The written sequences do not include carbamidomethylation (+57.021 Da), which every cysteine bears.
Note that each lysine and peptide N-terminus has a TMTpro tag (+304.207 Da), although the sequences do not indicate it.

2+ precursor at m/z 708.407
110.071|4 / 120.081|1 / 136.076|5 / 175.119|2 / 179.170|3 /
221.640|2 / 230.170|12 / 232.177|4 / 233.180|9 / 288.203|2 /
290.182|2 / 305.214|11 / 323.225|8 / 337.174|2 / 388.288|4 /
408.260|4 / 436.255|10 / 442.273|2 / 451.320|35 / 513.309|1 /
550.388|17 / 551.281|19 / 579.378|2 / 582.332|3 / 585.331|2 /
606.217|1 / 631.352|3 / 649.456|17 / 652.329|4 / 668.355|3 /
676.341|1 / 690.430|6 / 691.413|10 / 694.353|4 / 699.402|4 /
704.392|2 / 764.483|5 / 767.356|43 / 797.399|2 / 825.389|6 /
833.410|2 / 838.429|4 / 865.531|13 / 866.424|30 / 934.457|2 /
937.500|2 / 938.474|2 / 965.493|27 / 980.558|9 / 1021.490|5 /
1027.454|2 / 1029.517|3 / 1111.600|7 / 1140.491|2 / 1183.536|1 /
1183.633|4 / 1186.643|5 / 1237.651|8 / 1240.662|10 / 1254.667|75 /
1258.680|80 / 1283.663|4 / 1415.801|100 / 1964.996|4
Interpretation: MDTDVVK (99%)
Mods: only the fixed ones | Calculated monoisotopic mass: 1414.7987 Da | Observed mass: 1414.799 Da
Labelled peaks: 451.32 -> y1, 550.39 -> y2, 649.46 -> y3, 764.48 -> y4, 865.53 -> y5, 980.56 -> y6, 436.26 -> b1, 551.28 -> b2, 652.33 -> b3, 767.36 -> b4, 866.42 -> b5, 965.49 -> b6, 408.26 -> a1, 838.43 -> a5, 937.50 -> a6, 699.40 -> parent-H2O²⁺, 1415.80 -> parent, 305.21 -> cleaved tag

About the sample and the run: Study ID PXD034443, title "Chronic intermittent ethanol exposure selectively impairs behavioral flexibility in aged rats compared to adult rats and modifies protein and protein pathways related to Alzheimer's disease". Sample from Rattus norvegicus. Experimental condition: material: hippocampus; time: aged (70 weeks old at start); tmt mix: ethanol gavage and water gavage rats; fraction: 22. The peptides result from digestion with trypsin. Run on Q Exactive HF.